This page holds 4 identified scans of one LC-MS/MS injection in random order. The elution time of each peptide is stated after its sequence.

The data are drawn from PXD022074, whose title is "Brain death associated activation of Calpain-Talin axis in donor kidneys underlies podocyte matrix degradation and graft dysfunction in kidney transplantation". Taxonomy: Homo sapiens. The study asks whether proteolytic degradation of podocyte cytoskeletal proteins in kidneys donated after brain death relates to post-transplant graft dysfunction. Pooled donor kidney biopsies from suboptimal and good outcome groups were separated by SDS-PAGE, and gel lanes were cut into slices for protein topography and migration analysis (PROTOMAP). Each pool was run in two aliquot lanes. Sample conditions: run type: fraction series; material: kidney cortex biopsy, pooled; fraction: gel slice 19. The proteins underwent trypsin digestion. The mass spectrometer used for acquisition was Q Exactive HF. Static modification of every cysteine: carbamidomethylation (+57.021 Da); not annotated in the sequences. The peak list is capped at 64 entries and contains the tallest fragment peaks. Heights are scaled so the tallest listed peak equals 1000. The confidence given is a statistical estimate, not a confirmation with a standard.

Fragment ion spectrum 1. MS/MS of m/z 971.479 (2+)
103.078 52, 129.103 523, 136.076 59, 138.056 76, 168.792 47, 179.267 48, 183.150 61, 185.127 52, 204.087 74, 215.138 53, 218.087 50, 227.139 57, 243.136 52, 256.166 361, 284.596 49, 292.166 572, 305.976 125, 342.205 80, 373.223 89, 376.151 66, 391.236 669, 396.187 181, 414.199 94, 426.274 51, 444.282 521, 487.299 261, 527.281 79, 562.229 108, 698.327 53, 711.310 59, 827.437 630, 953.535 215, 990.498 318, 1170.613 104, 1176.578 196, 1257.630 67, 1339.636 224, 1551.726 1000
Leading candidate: YKVPDYWYPQDLQAR
Match confidence: very high
Peaks accounted for: 487.30 [y(4)], 827.44 [y(7)], 990.50 [y(8)], 1176.58 [y(9)], 1339.64 [y(10)], 1551.73 [y(12)], 292.17 [b(2)], 391.24 [b(3)], 373.22 [b(3)-H2O], 376.15 [int(PDY)], 562.23 [int(PDYW)], 136.08 [Imm-Y]
Elution time: 52.2 minutes

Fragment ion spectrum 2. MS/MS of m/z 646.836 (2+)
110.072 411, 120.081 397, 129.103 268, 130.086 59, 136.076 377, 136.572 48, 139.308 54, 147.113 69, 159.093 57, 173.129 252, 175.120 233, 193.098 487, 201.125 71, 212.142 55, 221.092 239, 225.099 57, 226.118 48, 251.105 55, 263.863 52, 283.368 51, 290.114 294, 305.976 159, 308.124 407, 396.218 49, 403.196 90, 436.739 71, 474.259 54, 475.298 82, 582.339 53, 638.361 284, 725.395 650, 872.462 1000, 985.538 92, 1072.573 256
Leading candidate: GYSIFSYATKR
Match confidence: very high
Peaks accounted for: 175.12 [y(1)], 475.30 [y(4)], 638.36 [y(5)], 725.40 [y(6)], 872.46 [y(7)], 436.74 [y(7)++], 985.54 [y(8)], 1072.57 [y(9)], 221.09 [b(2)], 308.12 [b(3)], 290.11 [b(3)-H2O], 403.20 [b(4)-H2O], 193.10 [a(2)], 173.13 [int(SI-CO)], 201.13 [int(SI)], 120.08 [Imm-F], 136.08 [Imm-Y]
Elution time: 43.2 minutes

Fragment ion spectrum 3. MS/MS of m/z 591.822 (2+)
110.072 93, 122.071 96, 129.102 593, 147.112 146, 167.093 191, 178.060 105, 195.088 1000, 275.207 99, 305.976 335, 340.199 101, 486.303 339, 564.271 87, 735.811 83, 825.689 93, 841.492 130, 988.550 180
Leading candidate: GHFNIQPNKK
Match confidence: very high
Peaks accounted for: 147.11 [y(1)], 275.21 [y(2)], 486.30 [y(4)], 841.49 [y(7)], 988.55 [y(8)], 195.09 [b(2)], 129.10 [y(1)-H2O], 167.09 [a(2)], 340.20 [int(PNK)], 110.07 [Imm-H]
Elution time: 22.9 minutes

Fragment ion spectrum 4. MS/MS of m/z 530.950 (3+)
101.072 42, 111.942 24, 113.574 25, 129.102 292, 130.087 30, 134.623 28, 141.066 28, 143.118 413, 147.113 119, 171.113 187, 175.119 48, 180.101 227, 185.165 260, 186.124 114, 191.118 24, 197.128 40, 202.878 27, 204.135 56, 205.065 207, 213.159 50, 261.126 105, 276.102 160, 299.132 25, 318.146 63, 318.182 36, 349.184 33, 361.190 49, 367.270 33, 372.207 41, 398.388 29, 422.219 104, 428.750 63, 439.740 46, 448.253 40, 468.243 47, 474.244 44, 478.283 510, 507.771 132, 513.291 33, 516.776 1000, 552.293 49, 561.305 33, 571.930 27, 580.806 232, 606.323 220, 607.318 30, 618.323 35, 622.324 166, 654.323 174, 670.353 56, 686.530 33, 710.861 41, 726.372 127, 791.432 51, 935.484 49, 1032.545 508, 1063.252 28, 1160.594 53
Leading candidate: AVIM[Oxidation]GAPGSGKGTVSSR
Match confidence: very high
Peaks accounted for: 175.12 [y(1)], 349.18 [y(3)], 448.25 [y(4)], 606.32 [y(6)], 791.43 [y(8)], 439.74 [y(9)++], 935.48 [y(10)], 468.24 [y(10)++], 1032.55 [y(11)], 516.78 [y(11)++], 552.29 [y(12)++], 1160.59 [y(13)], 580.81 [y(13)++], 654.32 [y(14)++], 710.86 [y(15)++], 474.24 [y(15)+++], 171.11 [b(2)], 507.77 [y(11)-H2O++], 622.32 [y(14)-CH4SO++], 143.12 [a(2)], 185.17 [int(VI-CO)], 186.12 [int(GK)], 205.07 [int(M[Oxidation]G)], 213.16 [int(VI)], 261.13 [int(IM[Oxidation])], 276.10 [int(M[Oxidation]GA)]
Elution time: 26.0 minutes